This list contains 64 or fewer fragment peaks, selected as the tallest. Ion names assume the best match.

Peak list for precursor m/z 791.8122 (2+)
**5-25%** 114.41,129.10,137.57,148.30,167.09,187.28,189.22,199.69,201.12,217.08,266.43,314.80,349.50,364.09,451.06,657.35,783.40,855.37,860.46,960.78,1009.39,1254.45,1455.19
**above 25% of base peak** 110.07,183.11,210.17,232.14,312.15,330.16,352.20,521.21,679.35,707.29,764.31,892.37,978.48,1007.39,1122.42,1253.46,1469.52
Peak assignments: 232.14 y2, 521.21 y4, 707.29 y5, 764.31 y6, 892.37 y7, 1007.39 y8, 1122.42 y9, 1253.46 y10, 1469.52 y12, 201.12 b2, 330.16 b3, 183.11 b2-H2O, 312.15 b3-H2O, 217.08 internal-SE
Interpretation: LSEMDDQGWC(cam)EGR - good
Modified residues: carbamidomethylation on C10 | Chemical formula: C63H95N19O25S2 | Share of listed intensity explained: 45% | Bonds covered: 10 of 12 | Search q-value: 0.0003 | Order taken from the database: C10-E11, G12-R13

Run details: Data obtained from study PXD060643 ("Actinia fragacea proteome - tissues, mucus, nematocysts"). The sample material stems from Actinia fragacea. Proteome survey of the sea anemone Actinia fragacea, comparing the venomous nematocyst extract with four tissues (acrorhagi, tentacles, mesenteric filaments, column) and mucus secretion. Nematocysts were isolated from pooled tentacles of specimen batches, and tissues and mucus were dissected from three specimens, to catalogue toxins, antimicrobial peptides and other bioactive proteins. The peptides result from digestion with trypsin. MS/MS acquired on Q Exactive HF.